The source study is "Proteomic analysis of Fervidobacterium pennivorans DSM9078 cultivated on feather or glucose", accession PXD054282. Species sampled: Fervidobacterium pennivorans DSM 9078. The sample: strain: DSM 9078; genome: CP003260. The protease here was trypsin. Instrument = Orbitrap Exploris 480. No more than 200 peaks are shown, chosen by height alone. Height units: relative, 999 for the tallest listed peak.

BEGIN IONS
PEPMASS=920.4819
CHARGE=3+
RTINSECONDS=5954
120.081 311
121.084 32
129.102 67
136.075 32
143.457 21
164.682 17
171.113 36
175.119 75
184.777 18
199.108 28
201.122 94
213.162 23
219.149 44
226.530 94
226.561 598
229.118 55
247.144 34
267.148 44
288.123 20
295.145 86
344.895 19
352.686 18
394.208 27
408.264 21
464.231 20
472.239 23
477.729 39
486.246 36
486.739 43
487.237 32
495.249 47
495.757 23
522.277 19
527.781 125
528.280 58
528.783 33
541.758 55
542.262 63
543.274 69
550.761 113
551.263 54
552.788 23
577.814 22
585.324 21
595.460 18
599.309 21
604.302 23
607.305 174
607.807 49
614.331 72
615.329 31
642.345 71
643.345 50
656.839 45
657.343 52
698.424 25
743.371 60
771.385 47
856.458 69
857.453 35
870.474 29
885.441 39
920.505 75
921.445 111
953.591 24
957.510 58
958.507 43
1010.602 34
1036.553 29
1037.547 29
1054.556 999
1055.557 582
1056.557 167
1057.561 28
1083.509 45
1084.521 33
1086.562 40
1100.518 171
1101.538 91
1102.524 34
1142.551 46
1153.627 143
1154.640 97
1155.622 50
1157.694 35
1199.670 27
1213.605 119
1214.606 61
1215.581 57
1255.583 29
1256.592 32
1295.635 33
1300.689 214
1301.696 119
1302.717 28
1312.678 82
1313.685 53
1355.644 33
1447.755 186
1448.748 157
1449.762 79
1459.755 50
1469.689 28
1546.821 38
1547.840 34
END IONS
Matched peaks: 120.081: immonium F | 121.084: immonium F+i | 136.075: immonium Y | 171.113: int. AV | 175.119: y1 | 199.108: int. PT | 201.122: a2 | 213.162: int. LV | 219.149: int. VF-CO | 229.118: b2 | 247.144: int. VF | 267.148: int. FF-CO | 295.145: int. FF | 472.239: b4 | 477.729: b9-H2O^2 | 486.739: b9^2 | 487.237: b9^2+i | 527.781: y8^2 | 528.280: y8^2+i | 528.783: y8^2+2i | 541.758: b10-H2O^2 | 542.262: b10-H2O^2+i | 543.274: b5 | 550.761: b10^2 | 551.263: b10^2+i | 607.305: b11^2 | 607.807: b11^2+i | 614.331: y4 | 615.329: y4+i | 642.345: b6 | 643.345: b6+i | 656.839: b12^2 | 657.343: b12^2+i | 743.371: y5 | 771.385: b7 | 856.458: y6 | 885.441: b8 | 957.510: y7 | 958.507: y7+i | 1036.553: y8-H2O | 1037.547: y8-NH3 | 1054.556: y8 | 1055.557: y8+i | 1056.557: y8+2i | 1057.561: y8+3i | 1083.509: b10-NH3 | 1084.521: b10-NH3+i | 1100.518: b10 | 1153.627: y9 | 1154.640: y9+i | 1213.605: b11 | 1214.606: b11+i | 1295.635: b12-NH3 | 1300.689: y10 | 1301.696: y10+i | 1312.678: b12 | 1313.685: b12+i | 1447.755: y11 | 1448.748: y11+i | 1449.762: y11+2i | 1459.755: b13 | 1546.821: y12
Assignment: DIDKAVENSQLVFFVPTLEYLYR (prob. 99%)
Mods: none; Theoretical neutral mass: 2758.4218 Da; Precursor mass error: +0.8 ppm; Matched intensity: 74%; Bond coverage: 18 of 22; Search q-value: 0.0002; Protein match: EDD domain protein, DegV family (Ferpe_0892, H9UBW1); Protein positions: 142-164